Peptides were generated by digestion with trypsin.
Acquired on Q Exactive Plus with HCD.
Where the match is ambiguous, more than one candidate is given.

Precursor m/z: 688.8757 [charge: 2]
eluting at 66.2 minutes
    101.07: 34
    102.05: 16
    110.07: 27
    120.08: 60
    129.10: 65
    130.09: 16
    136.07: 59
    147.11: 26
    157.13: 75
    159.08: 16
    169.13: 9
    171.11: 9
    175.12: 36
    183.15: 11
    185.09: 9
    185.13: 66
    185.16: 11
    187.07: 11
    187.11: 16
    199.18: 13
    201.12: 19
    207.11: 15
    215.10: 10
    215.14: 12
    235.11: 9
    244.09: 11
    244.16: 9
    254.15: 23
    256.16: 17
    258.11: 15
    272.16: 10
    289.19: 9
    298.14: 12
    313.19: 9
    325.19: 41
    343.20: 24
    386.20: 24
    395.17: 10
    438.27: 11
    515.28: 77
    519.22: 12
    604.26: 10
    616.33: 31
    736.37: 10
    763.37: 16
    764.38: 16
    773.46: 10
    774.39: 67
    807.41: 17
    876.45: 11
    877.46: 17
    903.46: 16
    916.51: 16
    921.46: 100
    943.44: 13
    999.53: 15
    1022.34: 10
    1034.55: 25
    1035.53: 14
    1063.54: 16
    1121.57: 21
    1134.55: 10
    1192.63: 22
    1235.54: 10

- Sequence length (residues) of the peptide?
  The peptide is 14 residues long.

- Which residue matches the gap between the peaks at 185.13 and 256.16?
  Difference 71.03, in line with alanine (A) (residue mass 71.04).

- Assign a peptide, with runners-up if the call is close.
    AIASLFSATPEAAK [99%]

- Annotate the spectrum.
  147.11 = y1; 289.19 = y3; 515.28 = y5; 616.33 = y6; 774.39 = y8; 921.46 = y9; 1034.55 = y10; 1121.57 = y11; 185.13 = b2; 256.16 = b3; 343.20 = b4; 129.10 = y1-18; 130.09 = y1-17; 201.12 = y2-17; 272.16 = y3-17; 325.19 = b4-18; 438.27 = b5-18; 157.13 = a2; 159.08 = internal-AS; 207.11 = internal-FS-28; 235.11 = internal-FS; 298.14 = internal-PEA; 102.05 = imm. E; 120.08 = imm. F